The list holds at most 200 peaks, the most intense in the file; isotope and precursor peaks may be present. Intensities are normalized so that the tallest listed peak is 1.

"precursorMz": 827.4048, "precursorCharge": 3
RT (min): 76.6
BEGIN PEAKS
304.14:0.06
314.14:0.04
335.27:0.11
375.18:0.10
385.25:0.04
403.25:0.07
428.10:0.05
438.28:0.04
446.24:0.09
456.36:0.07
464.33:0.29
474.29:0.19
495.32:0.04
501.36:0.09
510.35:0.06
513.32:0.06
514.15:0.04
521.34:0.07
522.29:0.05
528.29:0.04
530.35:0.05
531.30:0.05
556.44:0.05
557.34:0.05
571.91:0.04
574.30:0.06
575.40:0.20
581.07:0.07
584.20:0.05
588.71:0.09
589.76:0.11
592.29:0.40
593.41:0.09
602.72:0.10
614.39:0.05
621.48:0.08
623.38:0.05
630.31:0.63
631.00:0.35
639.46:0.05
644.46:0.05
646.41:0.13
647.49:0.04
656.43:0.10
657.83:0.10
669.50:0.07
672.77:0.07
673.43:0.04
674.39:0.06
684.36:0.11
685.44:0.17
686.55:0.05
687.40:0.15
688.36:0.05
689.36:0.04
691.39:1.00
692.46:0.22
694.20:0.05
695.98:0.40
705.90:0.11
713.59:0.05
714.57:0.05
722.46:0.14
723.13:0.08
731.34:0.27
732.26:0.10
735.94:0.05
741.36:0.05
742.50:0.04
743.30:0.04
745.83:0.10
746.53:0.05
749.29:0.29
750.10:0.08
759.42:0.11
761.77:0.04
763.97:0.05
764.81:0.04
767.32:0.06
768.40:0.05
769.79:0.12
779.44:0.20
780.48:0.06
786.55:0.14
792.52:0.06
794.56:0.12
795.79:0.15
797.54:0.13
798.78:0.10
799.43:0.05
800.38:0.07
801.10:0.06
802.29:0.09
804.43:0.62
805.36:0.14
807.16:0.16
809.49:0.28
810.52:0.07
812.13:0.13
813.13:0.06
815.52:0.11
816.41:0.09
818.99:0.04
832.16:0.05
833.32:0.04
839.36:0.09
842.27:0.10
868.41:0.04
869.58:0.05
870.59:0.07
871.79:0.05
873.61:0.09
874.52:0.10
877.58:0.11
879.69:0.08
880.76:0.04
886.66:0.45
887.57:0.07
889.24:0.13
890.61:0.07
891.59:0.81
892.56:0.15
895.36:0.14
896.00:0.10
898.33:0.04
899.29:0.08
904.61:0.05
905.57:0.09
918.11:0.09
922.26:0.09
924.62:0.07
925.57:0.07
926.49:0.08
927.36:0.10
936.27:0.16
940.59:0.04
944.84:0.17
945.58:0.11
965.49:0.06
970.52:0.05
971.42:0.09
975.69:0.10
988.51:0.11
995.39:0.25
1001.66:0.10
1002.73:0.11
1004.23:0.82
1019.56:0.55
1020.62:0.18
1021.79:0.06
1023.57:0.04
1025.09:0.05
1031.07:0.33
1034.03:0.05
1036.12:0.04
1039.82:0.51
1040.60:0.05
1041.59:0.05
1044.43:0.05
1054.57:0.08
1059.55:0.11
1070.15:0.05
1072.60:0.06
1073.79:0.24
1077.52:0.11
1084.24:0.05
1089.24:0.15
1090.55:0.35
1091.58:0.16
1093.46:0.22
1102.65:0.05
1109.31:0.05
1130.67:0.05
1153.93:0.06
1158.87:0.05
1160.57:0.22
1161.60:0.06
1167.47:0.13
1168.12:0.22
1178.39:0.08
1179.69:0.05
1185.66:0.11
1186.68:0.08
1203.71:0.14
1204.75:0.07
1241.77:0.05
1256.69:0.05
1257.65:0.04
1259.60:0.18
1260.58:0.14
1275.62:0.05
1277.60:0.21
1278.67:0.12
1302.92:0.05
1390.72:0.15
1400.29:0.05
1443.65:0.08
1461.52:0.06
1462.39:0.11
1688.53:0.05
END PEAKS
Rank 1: TSDVAGDGTTTATVLAQSIVQEGMK (probable)
Modified residues: none; Formula: C102H174N28O41S; Theoretical neutral mass: 2479.2112 Da; Precursor neutral mass: 2479.193 Da; Order taken from the database: T1-D3, G8-T10, T11-A12, G23-K25
Fragment assignments: 304.14 [b3], 335.27 [y3], 375.18 [a4], 385.25 [b4-H2O], 403.25 [b4], 464.33 [y4], 474.29 [b5], 574.30 [y5-H2O], 589.76 [b13++], 592.29 [y5], 593.41 [y5 iso1], 630.31 [b14-H2O++], 646.41 [b7], 647.49 [b7 iso1], 674.39 [y6-NH3], 691.39 [y6], 692.46 [y6 iso1], 695.98 [b15++], 731.34 [b16++], 786.55 [b17-H2O++ or y7-H2O], 804.43 [y7], 805.36 [y7 iso1], 874.52 [y8-NH3], 886.66 [b19-H2O++], 891.59 [y8], 892.56 [y8 iso1], 905.57 [b10], 918.11 [y18++], 975.69 [y19++], 1004.23 [y20++], 1019.56 [y9], 1020.62 [y9 iso1], 1039.82 [y21++], 1072.60 [y10-H2O], 1073.79 [b22++], 1077.52 [b12], 1089.24 [y22++], 1090.55 [y10], 1091.58 [y10 iso1], 1160.57 [b13-H2O], 1161.60 [b13-H2O iso1], 1185.66 [y11-H2O], 1203.71 [y11], 1204.75 [y11 iso1], 1259.60 [b14-H2O], 1260.58 [b14-H2O iso1], 1277.60 [b14], 1278.67 [b14 iso1], 1390.72 [b15]

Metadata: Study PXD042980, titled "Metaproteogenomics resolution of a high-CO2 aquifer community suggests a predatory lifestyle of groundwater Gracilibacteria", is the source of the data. Conditions of this sample: organism: groundwater microbial community; material: filtered groundwater biomass; setting: high-CO2 cold-water geyser groundwater; extract: SDS protein extract, in-gel tryptic digest. The peptides result from digestion with trypsin. MS instrument: LTQ Orbitrap Elite | fragmentation: CID. Fragment tolerance: 0.5 m/z.